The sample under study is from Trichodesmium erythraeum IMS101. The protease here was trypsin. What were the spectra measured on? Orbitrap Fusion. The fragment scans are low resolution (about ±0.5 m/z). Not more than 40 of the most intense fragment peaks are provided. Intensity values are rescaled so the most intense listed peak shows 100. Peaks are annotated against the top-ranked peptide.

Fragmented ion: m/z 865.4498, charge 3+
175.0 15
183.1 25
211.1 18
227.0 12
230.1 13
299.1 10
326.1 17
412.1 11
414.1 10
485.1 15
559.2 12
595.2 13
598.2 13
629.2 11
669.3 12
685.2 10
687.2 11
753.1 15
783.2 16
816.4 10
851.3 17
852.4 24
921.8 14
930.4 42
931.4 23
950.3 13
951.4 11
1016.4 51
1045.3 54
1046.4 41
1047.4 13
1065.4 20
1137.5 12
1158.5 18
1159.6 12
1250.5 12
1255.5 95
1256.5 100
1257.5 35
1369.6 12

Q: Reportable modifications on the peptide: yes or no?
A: Yes. Modification list: oxidation on M5.

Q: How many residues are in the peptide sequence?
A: Its length is 22 residues.

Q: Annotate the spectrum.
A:
y1 175.0
y3 485.1
y4 598.2
y5 669.3
y6 783.2
y7 930.4
y8 1045.3
y9 1158.5
y10 1255.5
y11²⁺ 685.2
b3 299.1
b4 412.1
b5 559.2
b6 687.2
b7 816.4
b9 1016.4
b20²⁺ 1137.5
y7+i 931.4
y8+i 1046.4
y9+i 1159.6

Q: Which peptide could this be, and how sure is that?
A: LGQIM[+15.9949]QEAEPLLPLDFNAIYFR
Match probability: 99%
Other contenders: n/a

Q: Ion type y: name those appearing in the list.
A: y1, y3, y4, y5, y6, y7, y8, y9, y10 and y11.

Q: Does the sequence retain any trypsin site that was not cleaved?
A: No missed cleavages.